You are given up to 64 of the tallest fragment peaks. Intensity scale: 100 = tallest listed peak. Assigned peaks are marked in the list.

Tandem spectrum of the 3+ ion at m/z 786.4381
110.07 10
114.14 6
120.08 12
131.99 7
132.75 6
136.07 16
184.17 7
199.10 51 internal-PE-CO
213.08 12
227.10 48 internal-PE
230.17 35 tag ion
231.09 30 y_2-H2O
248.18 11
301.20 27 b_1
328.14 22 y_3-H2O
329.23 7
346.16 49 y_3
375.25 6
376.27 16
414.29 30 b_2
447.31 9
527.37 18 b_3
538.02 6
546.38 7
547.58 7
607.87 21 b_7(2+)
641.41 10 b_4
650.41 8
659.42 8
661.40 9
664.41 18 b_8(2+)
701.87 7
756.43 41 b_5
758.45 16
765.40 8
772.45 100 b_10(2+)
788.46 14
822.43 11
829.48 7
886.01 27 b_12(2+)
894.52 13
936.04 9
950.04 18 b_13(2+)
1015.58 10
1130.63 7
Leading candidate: [TMT6plex]-AILNDTK[TMT6plex]LTDINQLPET
Reliability: 0.99
Modified residues: a TMT 6/10/11-plex tag on the N-terminus and a TMT 6/10/11-plex tag on K7
Elemental formula: C98[13C]8H179N23[15N]2O34
Monoisotopic mass: 2356.3255 Da
Mass error: -14.0 ppm
Backbone bonds with an ion: 11 of 16
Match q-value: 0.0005
Order taken from the database: T6-K7, T9-D10, I11-N12, P15-T17

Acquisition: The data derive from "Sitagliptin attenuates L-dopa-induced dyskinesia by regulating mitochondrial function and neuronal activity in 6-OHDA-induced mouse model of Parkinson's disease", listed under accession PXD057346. This one is from Mus musculus. Recorded for this sample: run type: fraction series; material: striatum; mixed conditions: vehicle + L-dopa and sitagliptin + L-dopa; fraction: fraction 01. Digestion of the proteins employed trypsin. How were the spectra acquired? On Orbitrap Exploris 240, using HCD.